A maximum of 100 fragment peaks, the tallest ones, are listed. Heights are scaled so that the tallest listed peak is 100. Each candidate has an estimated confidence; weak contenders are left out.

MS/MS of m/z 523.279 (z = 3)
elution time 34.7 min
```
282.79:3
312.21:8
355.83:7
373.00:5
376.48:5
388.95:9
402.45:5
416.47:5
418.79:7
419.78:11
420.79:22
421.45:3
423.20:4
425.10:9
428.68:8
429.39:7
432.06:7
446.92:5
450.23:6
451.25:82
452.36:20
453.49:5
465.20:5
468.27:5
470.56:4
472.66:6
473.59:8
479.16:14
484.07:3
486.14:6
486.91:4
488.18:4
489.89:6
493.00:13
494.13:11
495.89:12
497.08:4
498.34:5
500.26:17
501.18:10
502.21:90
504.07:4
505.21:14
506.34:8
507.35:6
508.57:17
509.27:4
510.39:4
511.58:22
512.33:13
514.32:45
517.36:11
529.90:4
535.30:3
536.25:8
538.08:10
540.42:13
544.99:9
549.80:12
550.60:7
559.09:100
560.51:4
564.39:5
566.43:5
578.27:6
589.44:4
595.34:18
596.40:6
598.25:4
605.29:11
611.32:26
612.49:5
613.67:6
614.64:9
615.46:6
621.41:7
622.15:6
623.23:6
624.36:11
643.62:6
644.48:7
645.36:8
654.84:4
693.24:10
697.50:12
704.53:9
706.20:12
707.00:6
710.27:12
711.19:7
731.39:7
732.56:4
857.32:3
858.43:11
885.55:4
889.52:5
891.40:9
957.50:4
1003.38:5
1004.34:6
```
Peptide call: [+304.2071]-YVGSM[+15.9949]VADIHR - 99%
Modified residues: a TMTpro tag on the N-terminus and oxidation on M5 | Formula: C62[13C]7H111N17[15N]2O20S | Monoisotopic mass: 1566.8149 Da | Bonds covered: 8 of 10 | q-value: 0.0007 | Organism: Mus musculus | Order taken from the database: V2-G3, S4-M5
Interpreted peaks:
312.21	y2
425.10	y3
468.27	b1
479.16	b6^2
514.32	b7^2
517.36	parent-H2O^3
540.42	y4
611.32	y5
612.49	y5 M+1
624.36	b3
697.50	b10^2
710.27	y6
711.19	y6 M+1
858.43	b5
957.50	b6

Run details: Sample organism: Mus musculus. The sample: material: liver; mixed channels: liver from 8 mouse strains (129S1/SvImJ, A/J, C57BL/6J, CAST/EiJ, NOD/ShiLtJ, NZO/HlLtJ, PWK/PhJ, WSB/EiJ). Digestion was done with trypsin. The instrument was Orbitrap Eclipse, and the fragmentation method was CID. MS2 resolution: low (0.5 m/z tolerance).